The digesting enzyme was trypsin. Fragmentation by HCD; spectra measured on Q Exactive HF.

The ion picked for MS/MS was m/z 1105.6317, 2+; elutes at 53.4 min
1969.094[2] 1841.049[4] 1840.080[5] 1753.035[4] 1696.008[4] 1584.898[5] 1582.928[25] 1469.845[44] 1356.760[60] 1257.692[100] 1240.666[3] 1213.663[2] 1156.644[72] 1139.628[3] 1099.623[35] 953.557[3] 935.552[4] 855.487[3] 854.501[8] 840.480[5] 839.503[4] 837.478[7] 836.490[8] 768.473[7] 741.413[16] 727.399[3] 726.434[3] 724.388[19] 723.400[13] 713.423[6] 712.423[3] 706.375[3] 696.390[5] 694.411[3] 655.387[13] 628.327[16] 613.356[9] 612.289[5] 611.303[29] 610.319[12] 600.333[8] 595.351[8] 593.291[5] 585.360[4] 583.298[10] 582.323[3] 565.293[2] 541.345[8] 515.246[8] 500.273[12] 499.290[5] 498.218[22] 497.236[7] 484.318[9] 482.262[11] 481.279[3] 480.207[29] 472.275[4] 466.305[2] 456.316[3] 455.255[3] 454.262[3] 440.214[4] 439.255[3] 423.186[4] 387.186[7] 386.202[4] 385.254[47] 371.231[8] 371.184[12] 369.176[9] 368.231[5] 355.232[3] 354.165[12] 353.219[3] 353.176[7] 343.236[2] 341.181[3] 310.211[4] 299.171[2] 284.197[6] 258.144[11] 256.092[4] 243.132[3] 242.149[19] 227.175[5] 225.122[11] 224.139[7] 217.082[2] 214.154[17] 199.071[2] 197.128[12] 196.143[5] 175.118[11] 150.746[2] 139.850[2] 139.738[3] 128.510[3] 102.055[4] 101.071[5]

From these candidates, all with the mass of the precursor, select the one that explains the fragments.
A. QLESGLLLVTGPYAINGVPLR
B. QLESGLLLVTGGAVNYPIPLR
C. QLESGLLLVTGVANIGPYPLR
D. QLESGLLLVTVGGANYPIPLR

Best fit: A
Ion types: b and y; matched: 23 for A, 18 for B, 18 for C and 17 for D.

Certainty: secure, 99%
Annotation:
- y1, 175.118
- y3, 385.254
- y4, 484.318
- y5, 541.345
- y6, 655.387
- y7, 768.473
- y8, 839.503
- y10, 1099.623
- y11, 1156.644
- y12, 1257.692
- y13, 1356.760
- y14, 1469.845
- y15, 1582.928
- y16, 1696.008
- y17, 1753.035
- y18, 1840.080
- y19, 1969.094
- b2, 242.149
- b5, 515.246
- b6, 628.327
- b7, 741.413
- b8, 854.501
- b9, 953.557
- y3-NH3, 368.231
- y11-NH3, 1139.628
- y12-NH3, 1240.666
- b2-H2O, 224.139
- b2-NH3, 225.122
- b3-NH3, 354.165
- b4-H2O, 440.214
- b5-H2O, 497.236
- b5-NH3, 498.218
- b6-H2O, 610.319
- b6-NH3, 611.303
- b7-H2O, 723.400
- b7-NH3, 724.388
- b8-H2O, 836.490
- b8-NH3, 837.478
- b9-H2O, 935.552
- a1, 101.071
- a2, 214.154
- a6, 600.333
- internal VP, 197.128
- internal ES-H2O, 199.071
- internal ES, 217.082
- internal LL, 227.175
- internal LE, 243.132
- internal SGL, 258.144
- internal GLL, 284.197
- internal AIN, 299.171
- internal VPL, 310.211
- internal SGLL, 371.231
- internal LESG, 387.186
- immonium E, 102.055